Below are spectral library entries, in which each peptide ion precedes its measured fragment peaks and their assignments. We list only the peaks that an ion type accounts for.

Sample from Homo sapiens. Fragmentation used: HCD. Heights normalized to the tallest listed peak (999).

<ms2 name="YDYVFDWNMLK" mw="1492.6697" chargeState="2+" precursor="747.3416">
<productMz>120.081 129.102 130.087 136.076 147.113 159.092 251.103 260.197 279.097 391.238 442.160 505.281 691.355 806.384 953.453 1052.523 1215.589 1330.620</productMz>
<y>164 37 27 999 51 44 112 38 409 41 193 54 161 101 368 100 92 43</y>
<ion>"immonium F" "y1-H2O" "y1-NH3" "immonium Y" "y1" "immonium W" "a2" "y2" "b2" "y3" "b3" "y4" "y5" "y6" "y7" "y8" "y9" "y10"</ion>
</ms2>
Reliability: 99%

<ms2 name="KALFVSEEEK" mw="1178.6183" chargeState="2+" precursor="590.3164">
<productMz>120.081 129.102 130.086 147.113 157.134 182.129 183.113 185.128 200.139 217.082 233.165 258.145 259.092 261.159 276.155 295.212 296.194 313.223 332.196 346.124 360.228 387.187 405.197 431.267 432.296 443.265 460.290 475.167 516.234 531.368 534.239 559.358 581.311 581.807 603.259 621.272 702.329 720.339 775.438 867.408 904.476 980.493 1033.522 1051.530</productMz>
<y>73 999 136 190 21 81 121 32 149 66 53 214 45 67 181 158 64 116 90 71 33 127 100 34 43 37 119 62 38 41 78 93 58 195 34 456 36 456 49 638 117 714 111 631</y>
<ion>"immonium F" "y1-H2O" "y1-NH3" "y1" "internal-AL-CO" "b2-H2O" "b2-NH3" "internal-AL" "b2" "internal-SE" "internal-LF-CO" "y2-H2O" "internal-EE" "internal-LF" "y2" "b3-H2O" "b3-NH3" "b3" "internal-ALF" "internal-SEE" "internal-LFV" "y3-H2O" "y3" "internal-ALFV" "a4" "b4-NH3" "b4" "internal-SEEE" "y4-H2O" "a5" "y4" "b5" "p-H2O^2" "p-NH3^2" "y5-H2O" "y5" "y6-H2O" "y6" "b7" "y7" "b8" "y8" "b9" "y9"</ion>
</ms2>
Reliability: 99%

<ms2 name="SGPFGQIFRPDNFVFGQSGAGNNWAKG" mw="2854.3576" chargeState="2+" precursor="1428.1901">
<productMz>159.092 187.108 204.134 242.114 275.172 286.113 302.152 333.155 361.187 372.167 430.208 446.203 461.251 556.251 557.232 558.270 574.263 575.295 672.312 687.348 689.338 729.330 732.353 746.359 817.396 818.388 834.412 857.391 874.420 944.428 961.450 962.516 990.517 1072.478 1129.503 1146.532 1202.596 1276.562 1293.602 1316.641 1419.185 1419.675 1435.711 1463.710 1534.782 1562.776 1653.791 1681.849 1709.844 1766.869 1866.924 1894.922</productMz>
<y>156 77 436 97 373 55 59 60 105 76 90 102 344 96 73 79 139 300 61 59 159 70 67 321 138 60 87 68 291 82 349 113 508 69 122 242 999 68 159 154 55 293 155 210 368 339 94 213 304 199 130 156</y>
<ion>"immonium W" "y2-NH3" "y2" "b3" "y3" "internal-GNN" "internal-GPF" "internal-FGQ" "internal-NFV" "internal-NWA" "internal-PFGQ" "b5" "y4" "b6-H2O" "b6-NH3" "y5-NH3" "b6" "y5" "y6-NH3" "b7" "y6" "y7-NH3" "b13^2" "y7" "y8" "y16-H2O^2" "b8" "y9-NH3" "y9" "y10-NH3" "y10" "a9" "b9" "y11-NH3" "y12-NH3" "y12" "b11" "y13-NH3" "y13" "b12" "p-H2O^2" "p-NH3^2" "a13" "b13" "a14" "b14" "y16" "a15" "b15" "b16" "a17" "b17"</ion>
</ms2>
Reliability: 99%